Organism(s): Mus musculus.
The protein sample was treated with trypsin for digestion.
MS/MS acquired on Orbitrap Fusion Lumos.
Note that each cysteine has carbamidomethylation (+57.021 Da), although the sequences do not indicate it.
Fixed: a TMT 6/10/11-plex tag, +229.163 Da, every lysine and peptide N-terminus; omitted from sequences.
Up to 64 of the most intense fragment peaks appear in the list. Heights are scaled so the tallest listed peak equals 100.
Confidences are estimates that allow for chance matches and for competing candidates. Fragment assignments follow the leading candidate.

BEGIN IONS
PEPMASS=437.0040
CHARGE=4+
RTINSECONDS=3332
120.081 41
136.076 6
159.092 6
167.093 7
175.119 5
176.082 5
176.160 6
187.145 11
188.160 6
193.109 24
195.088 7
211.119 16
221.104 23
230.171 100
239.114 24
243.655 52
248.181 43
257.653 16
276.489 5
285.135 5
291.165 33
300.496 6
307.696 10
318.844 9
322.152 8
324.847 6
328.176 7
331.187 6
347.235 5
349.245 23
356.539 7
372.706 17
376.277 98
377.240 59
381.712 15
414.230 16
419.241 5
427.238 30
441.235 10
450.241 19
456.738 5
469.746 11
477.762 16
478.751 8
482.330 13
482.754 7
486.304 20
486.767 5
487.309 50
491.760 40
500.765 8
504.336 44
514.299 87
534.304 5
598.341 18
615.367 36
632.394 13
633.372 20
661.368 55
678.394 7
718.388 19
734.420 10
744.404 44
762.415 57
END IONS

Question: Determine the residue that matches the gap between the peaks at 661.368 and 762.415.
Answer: A gap of 101.047 fits threonine (T), residue mass 101.048.

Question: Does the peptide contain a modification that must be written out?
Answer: Modifications to report: none.

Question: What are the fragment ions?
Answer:
376.28 y1 +K
504.34 y2 +Q
632.39 y3 +Q
377.24 b1 +F
514.30 b2 +H
257.65 b2^2+
661.37 b3 +F
331.19 b3^2+
762.42 b4 +T
381.71 b4^2+
450.24 b5^2+ +H
300.50 b5^3+
500.77 b6^2+ +T
487.31 y2-NH3
615.37 y3-NH3
534.30 y7-NH3^2+
744.40 b4-H2O
372.71 b4-H2O^2+
441.24 b5-H2O^2+
491.76 b6-H2O^2+
349.25 a1
486.30 a2
633.37 a3
734.42 a4
211.12 int(TH-CO)
221.10 int(TH-H2O)
239.11 int(TH)
285.14 int(HF)
120.08 Imm-F
230.17 whole tag

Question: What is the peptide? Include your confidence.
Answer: FHFTHTIQQK, confident

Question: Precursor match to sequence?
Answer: From the calculated m/z, 437.0029, an error of +2.4 ppm follows.

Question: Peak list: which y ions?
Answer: y1, y2 and y3.